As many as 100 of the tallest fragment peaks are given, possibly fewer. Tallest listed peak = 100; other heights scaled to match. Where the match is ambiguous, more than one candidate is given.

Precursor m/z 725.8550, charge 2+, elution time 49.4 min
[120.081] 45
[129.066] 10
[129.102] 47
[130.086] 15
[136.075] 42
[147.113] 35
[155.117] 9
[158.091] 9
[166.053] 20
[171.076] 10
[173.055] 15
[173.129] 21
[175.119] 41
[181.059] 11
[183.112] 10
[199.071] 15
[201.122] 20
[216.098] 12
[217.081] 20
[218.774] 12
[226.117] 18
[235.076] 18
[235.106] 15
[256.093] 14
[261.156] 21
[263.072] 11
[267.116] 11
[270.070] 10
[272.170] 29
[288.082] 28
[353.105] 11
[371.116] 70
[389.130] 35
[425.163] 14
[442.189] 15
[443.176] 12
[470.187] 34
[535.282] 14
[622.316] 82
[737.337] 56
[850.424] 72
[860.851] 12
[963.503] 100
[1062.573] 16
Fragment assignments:
ion	m/z
y1-NH3	158.091
b2	173.055
int TV-CO	173.129
y1	175.119
int TV-H2O	183.112
int DT-H2O	199.071
int TV	201.122
int DT	217.081
b3-H2O	270.070
b3	288.082
b4-H2O	371.116
b4	389.130
b5-H2O	470.187
y5	535.282
y6	622.316
y7	737.337
y8	850.424
y9	963.503
y10	1062.573
Candidate peptides:
1. DGDTVILDSGTTTR (confident)
Chemical formula: C58H99N17O26
Error: +0.5 ppm
Matched intensity: 59%
Bond coverage: 9 of 13
From protein: Aga operon transcriptional repressor (DeoR-family transcriptional regulator) (agaR, B4F1F1)
Residues: 93-106
Organism: Proteus mirabilis
Neutral mass: 1449.695 Da
Residues whose order the peaks leave open: D1-G2, G10-T13

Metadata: The study's record names Candida albicans and Proteus mirabilis HI4320. Recorded for this sample: strain: HI4320; medium: KBM cell culture medium; treatment: none (unconditioned medium); time: 5 h. enzyme=trypsin. The measurements were made on Q Exactive HF.